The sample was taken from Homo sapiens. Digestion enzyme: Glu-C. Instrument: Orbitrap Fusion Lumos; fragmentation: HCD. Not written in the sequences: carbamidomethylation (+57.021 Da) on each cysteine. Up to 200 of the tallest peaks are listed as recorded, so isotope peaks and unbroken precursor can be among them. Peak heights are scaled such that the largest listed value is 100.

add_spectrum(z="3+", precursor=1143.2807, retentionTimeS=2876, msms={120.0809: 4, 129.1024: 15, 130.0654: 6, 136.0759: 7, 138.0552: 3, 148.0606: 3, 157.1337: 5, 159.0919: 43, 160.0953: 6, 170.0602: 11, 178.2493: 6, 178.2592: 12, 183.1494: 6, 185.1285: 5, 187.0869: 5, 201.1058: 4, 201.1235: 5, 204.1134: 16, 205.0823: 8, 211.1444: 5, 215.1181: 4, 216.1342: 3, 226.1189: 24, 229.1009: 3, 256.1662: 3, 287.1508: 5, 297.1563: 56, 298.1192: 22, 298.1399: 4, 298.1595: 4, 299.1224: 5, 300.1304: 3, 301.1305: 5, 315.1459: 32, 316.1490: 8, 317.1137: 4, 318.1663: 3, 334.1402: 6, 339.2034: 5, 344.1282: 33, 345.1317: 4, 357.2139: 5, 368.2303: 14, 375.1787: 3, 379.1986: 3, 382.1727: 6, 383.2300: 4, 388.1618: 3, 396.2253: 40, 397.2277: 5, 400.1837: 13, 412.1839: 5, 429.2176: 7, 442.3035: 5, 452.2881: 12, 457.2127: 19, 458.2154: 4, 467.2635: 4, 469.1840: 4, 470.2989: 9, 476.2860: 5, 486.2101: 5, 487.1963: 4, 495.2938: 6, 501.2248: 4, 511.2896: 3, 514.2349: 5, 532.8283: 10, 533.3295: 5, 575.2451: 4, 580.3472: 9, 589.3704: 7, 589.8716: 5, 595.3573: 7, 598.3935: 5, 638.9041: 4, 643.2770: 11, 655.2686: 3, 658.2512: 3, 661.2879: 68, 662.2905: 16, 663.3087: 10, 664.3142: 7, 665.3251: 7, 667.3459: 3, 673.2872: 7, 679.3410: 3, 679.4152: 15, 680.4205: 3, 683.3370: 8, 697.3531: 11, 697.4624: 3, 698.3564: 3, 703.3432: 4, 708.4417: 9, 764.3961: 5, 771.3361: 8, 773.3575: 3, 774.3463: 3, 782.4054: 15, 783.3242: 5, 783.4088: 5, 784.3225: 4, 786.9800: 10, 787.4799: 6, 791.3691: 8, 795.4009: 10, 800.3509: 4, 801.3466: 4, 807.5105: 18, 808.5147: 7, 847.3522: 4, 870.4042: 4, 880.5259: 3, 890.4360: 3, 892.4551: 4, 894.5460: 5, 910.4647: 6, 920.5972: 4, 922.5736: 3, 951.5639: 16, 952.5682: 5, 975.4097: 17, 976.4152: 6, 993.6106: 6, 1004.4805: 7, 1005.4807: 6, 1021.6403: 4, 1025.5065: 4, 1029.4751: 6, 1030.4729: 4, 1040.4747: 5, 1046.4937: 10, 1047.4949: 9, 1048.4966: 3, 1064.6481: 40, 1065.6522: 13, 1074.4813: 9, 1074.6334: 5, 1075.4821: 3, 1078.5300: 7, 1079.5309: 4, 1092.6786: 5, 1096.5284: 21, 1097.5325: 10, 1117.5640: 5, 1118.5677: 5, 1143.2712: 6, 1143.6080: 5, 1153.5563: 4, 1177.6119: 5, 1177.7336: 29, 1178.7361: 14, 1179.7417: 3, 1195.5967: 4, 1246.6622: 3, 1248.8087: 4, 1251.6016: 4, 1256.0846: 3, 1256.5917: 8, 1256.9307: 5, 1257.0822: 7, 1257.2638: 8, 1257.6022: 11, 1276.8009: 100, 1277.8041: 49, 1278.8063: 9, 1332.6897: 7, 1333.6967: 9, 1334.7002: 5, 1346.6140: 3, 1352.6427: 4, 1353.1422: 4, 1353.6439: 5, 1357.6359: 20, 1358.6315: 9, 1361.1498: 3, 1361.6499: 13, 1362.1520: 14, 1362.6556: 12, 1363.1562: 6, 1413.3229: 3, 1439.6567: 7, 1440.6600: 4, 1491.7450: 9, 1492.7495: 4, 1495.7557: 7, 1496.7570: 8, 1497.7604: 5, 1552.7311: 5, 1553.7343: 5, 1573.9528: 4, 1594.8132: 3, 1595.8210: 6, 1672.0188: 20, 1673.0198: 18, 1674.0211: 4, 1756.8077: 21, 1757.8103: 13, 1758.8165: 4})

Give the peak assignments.
* 148.0606 = y1
* 205.0823 = y2
* 318.1663 = y3
* 661.2879 = y6
* 847.3522 = y8
* 975.4097 = y10
* 1074.4813 = y11
* 1357.6359 = y14
* 1756.8077 = y18
* 185.1285 = b2
* 256.1662 = b3
* 357.2139 = b4
* 470.2989 = b5
* 598.3935 = b6
* 894.5460 = b9
* 951.5639 = b10
* 476.2860 = b10++
* 1064.6481 = b11
* 532.8283 = b11++
* 1177.7336 = b12
* 589.3704 = b12++
* 1276.8009 = b13
* 638.9041 = b13++
* 786.9800 = b16++
* 1672.0188 = b17
* 643.2770 = y6-H2O
* 339.2034 = b4-H2O
* 452.2881 = b5-H2O
* 157.1337 = a2
* 442.3035 = a5
* 1248.8087 = a13
* 1143.2712 = parent+++
* 297.1563 = int. PQA
* 344.1282 = int. PMD
* 383.2300 = int. PSVV
* 396.2253 = int. VPQA
* 400.1837 = int. PSSQ
* 457.2127 = int. PMDL
* 467.2635 = int. PQAGL
* 511.2896 = int. PSVVGA
* 514.2349 = int. PMDLG
* 580.3472 = int. PQAGLI
* 298.1595 = int. PQA iso1
* 345.1317 = int. PMD iso1
* 397.2277 = int. VPQA iso1
* 458.2154 = int. PMDL iso1
* 533.3295 = b11++ iso1
* 589.8716 = b12++ iso1
* 662.2905 = y6 iso1
* 787.4799 = b16++ iso1
* 952.5682 = b10 iso1
* 976.4152 = y10 iso1
* 1065.6522 = b11 iso1
* 1075.4821 = y11 iso1
* 1143.6080 = parent+++ iso1
* 1178.7361 = b12 iso1
* 1179.7417 = b12 iso2
* 1277.8041 = b13 iso1
* 1278.8063 = b13 iso2
* 1358.6315 = y14 iso1
* 1673.0198 = b17 iso1
* 1674.0211 = b17 iso2
* 1757.8103 = y18 iso1
* 1758.8165 = y18 iso2

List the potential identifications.
ALATLKPQAGLIVPQAVPSSQPSVVGAGEPMDLGE (confidence 99%)

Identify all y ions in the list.
y1, y2, y3, y6, y8, y10, y11, y14 and y18.

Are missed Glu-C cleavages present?
No missed cleavages.

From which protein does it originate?
Pre-mRNA-processing factor 19 (PRPF19, Q9UMS4), residues 130 to 164.

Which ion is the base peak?
m/z 1276.8009 is b13: the first 13 residues (ALATLKPQAGLIV), charge 1+.